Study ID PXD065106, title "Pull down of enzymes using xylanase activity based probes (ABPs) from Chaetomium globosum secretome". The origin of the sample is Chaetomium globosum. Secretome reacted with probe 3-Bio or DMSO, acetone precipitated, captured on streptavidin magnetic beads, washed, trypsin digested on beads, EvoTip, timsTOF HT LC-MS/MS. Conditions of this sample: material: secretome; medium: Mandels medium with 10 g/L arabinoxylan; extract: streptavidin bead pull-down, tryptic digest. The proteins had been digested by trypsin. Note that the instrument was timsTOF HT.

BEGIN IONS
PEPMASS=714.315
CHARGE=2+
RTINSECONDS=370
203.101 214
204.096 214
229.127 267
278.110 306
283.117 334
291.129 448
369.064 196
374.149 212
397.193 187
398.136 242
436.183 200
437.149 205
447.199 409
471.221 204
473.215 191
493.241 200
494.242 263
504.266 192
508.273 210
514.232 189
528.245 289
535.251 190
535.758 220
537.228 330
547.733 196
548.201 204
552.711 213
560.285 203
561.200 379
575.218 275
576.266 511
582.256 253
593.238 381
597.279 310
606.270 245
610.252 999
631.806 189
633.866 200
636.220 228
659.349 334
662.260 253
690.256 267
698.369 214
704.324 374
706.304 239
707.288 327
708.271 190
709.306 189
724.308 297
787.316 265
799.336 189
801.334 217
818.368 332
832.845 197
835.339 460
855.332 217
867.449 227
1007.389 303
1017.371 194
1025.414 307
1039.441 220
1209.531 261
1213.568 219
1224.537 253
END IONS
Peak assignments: y2 +AN at 204.10 | y3 +S at 291.13 | y6 +GDI at 576.27 | y7 +Q at 704.32 | y8 +N at 818.37 | b4 at 447.20 | b6 +YN at 724.31 | b11 at 1224.54 | y8-NH3 at 801.33 | b5-NH3 at 593.24 | b6-H2O at 706.30 | b6-NH3 at 707.29 | b7-NH3 at 835.34 | b9-NH3 at 1007.39
Best hit: GQFNYNQGDISAN
ID confidence: confident, 99%
Competing matches: none close
Modified residues: none | Monoisotopic mass: 1426.6113 Da | Matched intensity: 28% | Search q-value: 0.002 | Termini: one end was not made by the enzyme